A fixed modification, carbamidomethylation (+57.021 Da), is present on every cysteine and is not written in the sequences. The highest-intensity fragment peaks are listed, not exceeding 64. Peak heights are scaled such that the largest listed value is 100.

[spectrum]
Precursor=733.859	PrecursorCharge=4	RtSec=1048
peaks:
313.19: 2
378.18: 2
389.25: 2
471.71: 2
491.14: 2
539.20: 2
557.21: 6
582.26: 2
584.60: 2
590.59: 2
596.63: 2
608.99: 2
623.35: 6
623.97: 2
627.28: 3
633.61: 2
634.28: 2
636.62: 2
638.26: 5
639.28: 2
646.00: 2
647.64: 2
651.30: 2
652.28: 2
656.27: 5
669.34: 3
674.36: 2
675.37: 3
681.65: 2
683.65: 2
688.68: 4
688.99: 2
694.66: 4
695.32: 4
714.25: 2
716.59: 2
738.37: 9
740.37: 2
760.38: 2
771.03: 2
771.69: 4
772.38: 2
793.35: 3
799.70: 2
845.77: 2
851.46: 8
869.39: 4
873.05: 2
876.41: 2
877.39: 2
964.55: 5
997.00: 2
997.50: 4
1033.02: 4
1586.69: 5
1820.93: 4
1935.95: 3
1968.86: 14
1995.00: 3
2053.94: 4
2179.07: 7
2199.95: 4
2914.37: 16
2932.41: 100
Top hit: HTCASVVNAGDGAHAHPSQALLDSFTIR
Probability: 99%
Modifications: only the fixed ones
Molecular formula: C124H194N40O41S
Cleavages seen: 15 of 27
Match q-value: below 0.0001
Measured neutral mass: 2931.407 Da
Residues the ladder does not order: H1-S5, G12-H16, P17-S18, Q19-A20, T26-R28
Matched peaks:
378.18,b(7)++
389.25,y(3)
539.20,b(5)-H2O
557.21,b(5)
590.59,b(18)+++
623.35,y(5)
638.26,b(6)-H2O
646.00,y(18)+++
656.27,b(6)
674.36,y(12)++
688.68,y(20)+++
694.66,b(21)+++
738.37,y(6)
793.35,b(16)++
799.70,b(24)+++
851.46,y(7)
869.39,b(8)
964.55,y(8)
997.00,y(19)++
997.50,y(19)++ isotope
1820.93,y(17)
1935.95,y(18)
1968.86,b(20)
2932.41,prec

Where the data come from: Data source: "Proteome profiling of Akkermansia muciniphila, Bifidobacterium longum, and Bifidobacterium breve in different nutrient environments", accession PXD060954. The sample analysed here came from Akkermansia muciniphila ATCC BAA-835. Sample details: strain: ATCC BAA-835; treatment: monoculture; medium: BHI base medium; material: cell pellet; time: 24 h. The peptides come from proteins digested with trypsin. Acquisition was done on timsTOF Pro.